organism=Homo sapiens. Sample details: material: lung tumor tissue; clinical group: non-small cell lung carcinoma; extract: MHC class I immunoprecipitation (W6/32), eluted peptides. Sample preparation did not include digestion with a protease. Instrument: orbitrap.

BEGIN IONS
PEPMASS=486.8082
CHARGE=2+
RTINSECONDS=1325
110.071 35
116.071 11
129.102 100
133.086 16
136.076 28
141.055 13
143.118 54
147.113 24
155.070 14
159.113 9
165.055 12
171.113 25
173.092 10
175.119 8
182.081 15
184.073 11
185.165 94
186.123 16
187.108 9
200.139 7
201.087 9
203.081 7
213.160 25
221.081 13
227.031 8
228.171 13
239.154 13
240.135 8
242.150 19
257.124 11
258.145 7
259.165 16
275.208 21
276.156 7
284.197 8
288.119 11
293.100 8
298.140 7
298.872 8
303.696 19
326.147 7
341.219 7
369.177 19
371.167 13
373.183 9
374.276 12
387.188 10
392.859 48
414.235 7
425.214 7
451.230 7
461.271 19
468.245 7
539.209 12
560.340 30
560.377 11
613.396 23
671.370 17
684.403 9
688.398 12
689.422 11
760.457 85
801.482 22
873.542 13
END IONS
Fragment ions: 147.113: y1 +K, 275.208: y2 +K, 374.276: y3 +V, 560.377: y5 +SV, 689.422: y6 +E, 760.457: y7 +A, 873.542: y8 +I, 213.160: b2 +VI, 284.197: b3 +A, 129.102: y1-H2O, 185.165: a2, 288.119: internal-AES, 387.188: internal-AESV
Putative IDs: {"VIAESVVKK": "secure, 99%"}
Molecular formula: C44H81N11O13 | Calculated monoisotopic mass: 971.6015 Da | Mass error: +0.3 ppm | Intensity explained: 36% | Backbone bonds with an ion: 7 of 8 | From protein: Polyphosphoinositide phosphatase (FIG4, Q92562) | Taxon: Homo sapiens | Precursor neutral mass: 971.602 Da
Probable second peptide in the scan: AVIQVGKEK/2 at m/z 486.30, with 171.113: b2, 276.156: y2, 461.271: y4, 560.340: y5, 688.398: y6, 801.482: y7